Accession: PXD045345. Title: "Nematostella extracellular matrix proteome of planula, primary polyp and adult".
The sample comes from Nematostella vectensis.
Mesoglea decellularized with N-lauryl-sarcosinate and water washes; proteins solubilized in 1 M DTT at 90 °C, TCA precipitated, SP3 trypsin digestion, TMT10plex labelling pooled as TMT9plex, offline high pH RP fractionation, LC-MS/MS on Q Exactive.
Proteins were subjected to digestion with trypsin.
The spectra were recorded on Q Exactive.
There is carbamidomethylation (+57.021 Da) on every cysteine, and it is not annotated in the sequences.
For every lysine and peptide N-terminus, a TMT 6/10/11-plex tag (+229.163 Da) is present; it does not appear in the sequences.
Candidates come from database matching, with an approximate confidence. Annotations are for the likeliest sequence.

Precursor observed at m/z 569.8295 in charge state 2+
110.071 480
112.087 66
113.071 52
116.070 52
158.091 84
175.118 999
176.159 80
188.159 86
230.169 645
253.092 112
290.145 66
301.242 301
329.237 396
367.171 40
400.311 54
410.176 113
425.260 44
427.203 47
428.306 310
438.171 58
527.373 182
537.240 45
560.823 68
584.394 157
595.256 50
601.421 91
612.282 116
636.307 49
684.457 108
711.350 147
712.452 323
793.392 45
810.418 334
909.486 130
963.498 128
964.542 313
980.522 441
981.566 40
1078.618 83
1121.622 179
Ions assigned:
175.118 → y1
290.145 → y2
427.203 → y3
612.282 → y5
711.350 → y6
810.418 → y7
329.237 → b1
428.306 → b2
527.373 → b3
584.394 → b4
712.452 → b5
425.260 → b6++
964.542 → b7
158.091 → y1-NH3
410.176 → y3-NH3
595.256 → y5-NH3
793.392 → y7-NH3
301.242 → a1
400.311 → a2
684.457 → a5
560.823 → precursor-H2O++
253.092 → internal-HD
438.171 → internal-GQHD
110.071 → immonium H
112.087 → immonium R-NH3
230.169 → cleaved tag
Rank 1: VVVGQHDR
How sure: 0.99
Lower-ranked matches: none
Modifications: only the fixed ones
Formula: C46[13C]4H84N15[15N]O14
Error: -1.1 ppm
Matched intensity: 79%
Cleavages seen: 7 of 7
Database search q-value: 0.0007
From protein: Peptidase S1 domain-containing protein (NEMVEDRAFT_v1g83864, A7RJF4)
Protein positions: 59-66
Species: Nematostella vectensis
Neutral mass: 1137.644 Da